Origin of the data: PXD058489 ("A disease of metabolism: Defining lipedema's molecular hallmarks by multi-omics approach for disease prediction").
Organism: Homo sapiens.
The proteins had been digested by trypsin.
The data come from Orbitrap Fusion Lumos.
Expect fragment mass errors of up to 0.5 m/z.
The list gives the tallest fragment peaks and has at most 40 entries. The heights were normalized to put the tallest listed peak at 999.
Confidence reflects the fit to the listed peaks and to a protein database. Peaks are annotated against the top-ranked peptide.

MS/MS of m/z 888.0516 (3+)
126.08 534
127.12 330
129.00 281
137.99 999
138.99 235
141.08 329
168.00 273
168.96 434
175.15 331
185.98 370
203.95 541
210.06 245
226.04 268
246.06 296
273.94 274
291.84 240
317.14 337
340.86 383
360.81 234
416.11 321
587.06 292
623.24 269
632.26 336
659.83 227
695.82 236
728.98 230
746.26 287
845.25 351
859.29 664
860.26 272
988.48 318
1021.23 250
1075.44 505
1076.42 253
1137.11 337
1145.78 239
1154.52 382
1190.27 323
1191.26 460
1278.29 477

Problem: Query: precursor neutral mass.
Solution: Applying (m/z − 1.00728) × 3 yields 2661.133 Da.

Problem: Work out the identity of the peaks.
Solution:
- 175.15: y1 +R
- 246.06: y2 +A
- 317.14: y3 +A
- 416.11: y4 +V
- 632.26: y6 +SE
- 746.26: y7 +N
- 859.29: y8 +L
- 988.48: y9 +E
- 1075.44: y10 +S
- 623.24: b6
- 273.94: b3-H2O
- 860.26: y8 M+1
- 1076.42: y10 M+1

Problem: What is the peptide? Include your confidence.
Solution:
  GSM[Oxidation]PAYSGNNM[Oxidation]DKSDSELNSEVAAR | near certain, 99%

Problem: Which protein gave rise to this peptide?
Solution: Plasma membrane ascorbate-dependent reductase CYBRD1 (CYBRD1, Q53TN4), residues 247 to 271.

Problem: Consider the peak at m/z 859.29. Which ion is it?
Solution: Peak m/z 859.29 -> y8: the last 8 residues (LNSEVAAR), charge 1+.

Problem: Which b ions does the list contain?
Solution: b6.